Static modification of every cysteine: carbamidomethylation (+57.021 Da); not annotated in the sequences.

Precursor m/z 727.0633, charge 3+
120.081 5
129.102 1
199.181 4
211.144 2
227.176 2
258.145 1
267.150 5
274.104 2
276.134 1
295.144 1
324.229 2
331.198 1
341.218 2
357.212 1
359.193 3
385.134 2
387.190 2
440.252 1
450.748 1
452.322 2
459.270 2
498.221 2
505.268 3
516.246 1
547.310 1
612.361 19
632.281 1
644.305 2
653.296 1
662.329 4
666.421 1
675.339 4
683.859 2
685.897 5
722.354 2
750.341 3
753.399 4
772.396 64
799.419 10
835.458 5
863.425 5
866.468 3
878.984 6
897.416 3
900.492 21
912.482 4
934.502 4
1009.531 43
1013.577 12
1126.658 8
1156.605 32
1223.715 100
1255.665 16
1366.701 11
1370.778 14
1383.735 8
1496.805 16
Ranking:
#1 FFQSADLFPLLKPSEAAAAR - probable, 90%
PTMs: none | Formula: C102H155N25O28 | Calculated mass: 2178.1473 Da | Matched intensity: 60% | Cleavages seen: 11 of 19 | Protein: Nuclear cap binding protein, putative (BN1205_002230, B9QCY2) | Residues: 451-470 | Measured neutral mass: 2178.168 Da
Annotated peaks: 120.081 imm F, 199.181 internal LL-28, 211.144 internal PL, 227.176 internal LL, 267.150 a2, 274.104 internal SAD, 276.134 internal FQ, 295.144 b2, 324.229 internal PLL, 387.190 internal SADL, 450.748 y9^2, 452.322 internal PLLK, 459.270 y5, 612.361 y12^2, 675.339 y7, 685.897 y13^2, 772.396 y8, 835.458 y16^2, 878.984 y17^2, 900.492 y9, 934.502 y18-17^2, 1013.577 y10, 1126.658 y11, 1223.715 y12, 1370.778 y13

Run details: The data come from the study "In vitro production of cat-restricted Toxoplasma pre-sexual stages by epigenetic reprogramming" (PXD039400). Organisms in this study: Homo sapiens and Toxoplasma gondii RH. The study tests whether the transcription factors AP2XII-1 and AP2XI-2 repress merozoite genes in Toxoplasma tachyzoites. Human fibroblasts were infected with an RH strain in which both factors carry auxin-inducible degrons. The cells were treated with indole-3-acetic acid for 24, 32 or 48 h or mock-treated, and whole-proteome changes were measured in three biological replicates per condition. Digestion of the proteins employed trypsin. Mass spectrometer: Q Exactive HF.